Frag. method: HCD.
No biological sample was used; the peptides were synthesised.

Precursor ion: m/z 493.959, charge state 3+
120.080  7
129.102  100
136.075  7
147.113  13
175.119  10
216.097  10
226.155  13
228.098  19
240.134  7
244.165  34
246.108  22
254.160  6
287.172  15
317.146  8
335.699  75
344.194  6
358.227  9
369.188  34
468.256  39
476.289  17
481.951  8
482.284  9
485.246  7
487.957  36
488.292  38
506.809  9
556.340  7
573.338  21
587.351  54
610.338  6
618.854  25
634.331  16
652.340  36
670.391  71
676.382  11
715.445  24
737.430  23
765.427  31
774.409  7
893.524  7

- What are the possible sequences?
  1. RPDVPSLKSQKPK [99%]

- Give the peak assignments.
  [(129.10, "y1-H2O+"), (587.35, "y5+"), (468.26, "b4+"), (488.29, "p-H2O+++ isotope"), (652.34, "b6+"), (487.96, "p-H2O+++"), (244.17, "y2+"), (369.19, "b3+"), (765.43, "b7+"), (618.85, "b11++"), (715.45, "y6+"), (737.43, "a7+"), (634.33, "b6-H2O+"), (226.16, "y2-H2O+"), (147.11, "y1+"), (216.10, "internal-SQ"), (506.81, "y9++"), (358.23, "y6++"), (556.34, "y10++"), (893.52, "b8+"), (610.34, "b11-NH3++"), (344.19, "internal-KSQ"), (254.16, "b2+")]

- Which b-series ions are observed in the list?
  b2, b3, b4, b6, b7, b8 and b11.

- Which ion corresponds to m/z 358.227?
  Identity of m/z 358.227: y6++ - the last 6 residues (KSQKPK), charge 2+.

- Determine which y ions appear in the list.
  y1, y2, y5, y6, y9 and y10.